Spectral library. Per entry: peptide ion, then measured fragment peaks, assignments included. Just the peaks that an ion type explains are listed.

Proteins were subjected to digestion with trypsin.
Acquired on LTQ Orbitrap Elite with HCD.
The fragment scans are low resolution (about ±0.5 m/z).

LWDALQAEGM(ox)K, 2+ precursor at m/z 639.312
129.1 889 y1-H2O
147.1 366 y1
272.2 543 a2
300.2 546 b2
351.2 165 y3
415.3 323 b3
458.3 135 a4
486.3 183 b4
551.3 286 y5
630.5 373 p-H2O++
679.3 276 y6
792.5 248 y7
863.5 293 y8
978.6 999 y9
979.5 392 y9 isotope
Assignment confidence: secure

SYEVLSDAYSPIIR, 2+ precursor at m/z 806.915
136.0 121 imm. Y
175.1 167 y1
223.1 622 a2
251.1 571 b2
380.1 662 b3
381.1 160 b3 isotope
451.2 101 a4
479.2 230 b4
498.4 286 y4
499.5 81 y4 isotope
585.3 337 y5
586.3 77 y5 isotope
651.3 95 a6
748.4 302 y6
749.5 97 y6 isotope
819.4 377 y7
820.5 213 y7 isotope
934.6 245 y8
935.5 145 y8 isotope
1021.6 999 y9
1022.6 477 y9 isotope
1117.7 94 y10-NH3
1134.7 661 y10
1135.7 323 y10 isotope
1233.7 147 y11
1234.6 133 y11 isotope
Assignment confidence: secure

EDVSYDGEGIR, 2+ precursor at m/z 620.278
217.1 108 a2
227.0 197 b2-H2O
245.1 584 b2
326.2 144 b3-H2O
344.1 112 b3
345.2 233 y3
413.1 263 b4-H2O
498.3 497 y9++
531.3 476 y5
532.3 194 y5 isotope
555.8 161 y10++
611.5 180 p-H2O++
646.3 533 y6
647.3 280 y6 isotope
809.4 469 y7
810.4 260 y7 isotope
896.4 999 y8
897.4 579 y8 isotope
995.6 174 y9
996.5 107 y9 isotope
1110.6 173 y10
Assignment confidence: secure